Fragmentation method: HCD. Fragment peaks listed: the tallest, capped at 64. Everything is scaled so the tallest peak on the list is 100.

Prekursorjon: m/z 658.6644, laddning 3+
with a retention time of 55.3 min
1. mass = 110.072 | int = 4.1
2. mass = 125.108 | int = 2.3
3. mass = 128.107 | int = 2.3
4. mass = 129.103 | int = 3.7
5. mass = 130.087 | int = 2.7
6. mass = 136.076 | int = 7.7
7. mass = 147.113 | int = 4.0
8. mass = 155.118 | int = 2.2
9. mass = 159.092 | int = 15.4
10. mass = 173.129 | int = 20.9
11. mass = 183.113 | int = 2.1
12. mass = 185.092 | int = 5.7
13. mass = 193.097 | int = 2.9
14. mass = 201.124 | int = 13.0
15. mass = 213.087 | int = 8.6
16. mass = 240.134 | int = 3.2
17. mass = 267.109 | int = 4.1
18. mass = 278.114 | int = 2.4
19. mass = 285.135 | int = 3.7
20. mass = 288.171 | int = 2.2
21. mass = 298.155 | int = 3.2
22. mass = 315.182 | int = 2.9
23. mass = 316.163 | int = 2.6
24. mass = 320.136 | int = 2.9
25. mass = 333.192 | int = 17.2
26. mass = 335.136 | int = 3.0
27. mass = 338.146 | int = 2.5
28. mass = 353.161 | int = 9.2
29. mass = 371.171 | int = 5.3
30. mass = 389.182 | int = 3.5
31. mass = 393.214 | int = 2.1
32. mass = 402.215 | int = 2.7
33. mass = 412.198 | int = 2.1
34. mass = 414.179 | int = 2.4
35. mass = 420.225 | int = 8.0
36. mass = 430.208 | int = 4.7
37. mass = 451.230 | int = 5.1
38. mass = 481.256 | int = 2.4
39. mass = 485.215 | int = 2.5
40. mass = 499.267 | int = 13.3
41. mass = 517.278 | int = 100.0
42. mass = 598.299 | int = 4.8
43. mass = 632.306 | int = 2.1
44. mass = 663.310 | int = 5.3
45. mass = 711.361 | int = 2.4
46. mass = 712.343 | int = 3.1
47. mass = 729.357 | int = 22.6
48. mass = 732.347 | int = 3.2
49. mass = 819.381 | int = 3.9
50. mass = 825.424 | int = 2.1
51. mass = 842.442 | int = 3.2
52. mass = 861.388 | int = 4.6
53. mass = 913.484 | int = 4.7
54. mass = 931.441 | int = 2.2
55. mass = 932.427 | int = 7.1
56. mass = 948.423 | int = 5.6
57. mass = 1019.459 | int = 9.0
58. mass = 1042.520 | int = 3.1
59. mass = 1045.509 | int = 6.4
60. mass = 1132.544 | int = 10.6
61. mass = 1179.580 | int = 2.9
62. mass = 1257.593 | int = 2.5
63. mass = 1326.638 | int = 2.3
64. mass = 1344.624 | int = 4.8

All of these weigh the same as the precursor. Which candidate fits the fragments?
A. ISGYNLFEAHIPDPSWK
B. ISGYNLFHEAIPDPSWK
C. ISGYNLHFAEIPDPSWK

The answer is B.

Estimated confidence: 0.99
Marked peaks: 147.113 y(1) +K, 333.192 y(2) +W, 420.225 y(3) +S, 517.278 y(4) +P, 632.306 y(5) +D, 729.357 y(6) +P, 842.442 y(7) +I, 913.484 y(8) +A, 1042.520 y(9) +E, 1179.580 y(10) +H, 1326.638 y(11) +F, 201.124 b(2) +IS, 1132.544 b(10), 129.103 y(1)-H2O, 130.087 y(1)-NH3, 315.182 y(2)-H2O, 316.163 y(2)-NH3, 402.215 y(3)-H2O, 499.267 y(4)-H2O, 711.361 y(12)-H2O^2+, 183.113 b(2)-H2O, 240.134 b(3)-H2O, 173.129 a(2), 185.092 internal-PS, 213.087 internal-PD, 267.109 internal-HE, 278.114 internal-YN, 285.135 internal-FH, 320.136 internal-HEA-H2O, 335.136 internal-GYN, 338.146 internal-HEA, 353.161 internal-PSW-H2O, 371.171 internal-PSW, 414.179 internal-FHE, 451.230 internal-HEAI, 485.215 internal-FHEA, 110.072 Imm-H, 136.076 Imm-Y, 159.092 Imm-W